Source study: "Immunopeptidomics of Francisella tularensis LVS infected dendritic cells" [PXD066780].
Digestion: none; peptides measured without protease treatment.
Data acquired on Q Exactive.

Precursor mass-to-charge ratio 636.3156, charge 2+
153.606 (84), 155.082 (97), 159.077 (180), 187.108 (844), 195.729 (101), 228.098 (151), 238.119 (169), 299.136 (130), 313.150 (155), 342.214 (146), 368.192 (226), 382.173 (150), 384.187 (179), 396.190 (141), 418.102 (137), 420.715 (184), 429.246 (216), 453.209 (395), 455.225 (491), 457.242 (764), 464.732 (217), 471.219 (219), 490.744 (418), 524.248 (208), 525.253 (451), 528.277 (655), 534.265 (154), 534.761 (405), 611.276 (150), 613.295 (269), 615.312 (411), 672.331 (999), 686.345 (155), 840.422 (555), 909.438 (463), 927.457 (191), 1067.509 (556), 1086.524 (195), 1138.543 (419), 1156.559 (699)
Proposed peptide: ADKAAASGPASASAP
Est. probability: 99%
Alternative assignments: n/a
Modifications: none
Formula: C52H86N16O21
Calculated monoisotopic mass: 1270.6153 Da
Matched intensity: 69%
Bond coverage: 8 of 14
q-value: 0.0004
Protein match: Integral membrane protein 2C (Itm2c, Q91VK4)
Organism: Mus musculus
Neutral mass: 1270.617 Da
Residues the ladder does not order: A1-A5, P9-A10, A12-S13
Fragment annotation: y2 +AP (187.108), b5 (457.242), b6 +A (528.277), b7 +S (615.312), b8 +G (672.331), b10 +PA (840.422), b10²⁺ (420.715), b11 +S (927.457), b14 +ASA (1156.559), b4-H2O (368.192), b11-H2O (909.438), b11-H2O²⁺ (455.225), b12-H2O²⁺ (490.744), b13-H2O (1067.509), b13-H2O²⁺ (534.265), b14-H2O (1138.543), a2 (159.077), a5 (429.246), internal GP (155.082), internal ASGP (313.150), internal KAAA (342.214)